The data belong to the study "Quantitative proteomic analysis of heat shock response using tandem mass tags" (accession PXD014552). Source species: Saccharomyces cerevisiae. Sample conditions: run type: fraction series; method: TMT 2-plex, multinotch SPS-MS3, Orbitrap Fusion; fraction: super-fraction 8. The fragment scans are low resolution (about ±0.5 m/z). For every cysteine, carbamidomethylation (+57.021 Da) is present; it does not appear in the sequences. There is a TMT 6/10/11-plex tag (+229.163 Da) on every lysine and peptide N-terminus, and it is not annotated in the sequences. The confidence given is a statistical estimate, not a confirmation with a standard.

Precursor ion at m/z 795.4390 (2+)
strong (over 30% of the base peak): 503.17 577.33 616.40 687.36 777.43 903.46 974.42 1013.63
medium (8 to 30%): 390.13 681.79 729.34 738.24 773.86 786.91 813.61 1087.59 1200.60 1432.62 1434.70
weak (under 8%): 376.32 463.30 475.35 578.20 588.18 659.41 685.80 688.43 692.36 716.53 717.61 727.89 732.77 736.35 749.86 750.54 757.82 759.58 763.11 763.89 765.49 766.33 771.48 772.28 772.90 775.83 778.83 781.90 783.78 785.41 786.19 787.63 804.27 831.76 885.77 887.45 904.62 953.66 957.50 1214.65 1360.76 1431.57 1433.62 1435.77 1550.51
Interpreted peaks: 376.32 y1 | 463.30 y2 | 577.33 y3 | 692.36 y4 | 903.46 y6 | 974.42 y7 | 1087.59 y8 | 1200.60 y9 | 390.13 b1 | 503.17 b2 | 616.40 b3 | 687.36 b4 | 1013.63 b7 | 1214.65 b9 | 957.50 y7-NH3 | 475.35 a2 | 659.41 a4 | 578.20 y3 isotope | 688.43 b4 isotope | 904.62 y6 isotope
Candidate peptides:
* CLLAPNDNSK	confident
PTMs: only the fixed ones
Explained intensity: 61%
Neutral mass: 1588.863 Da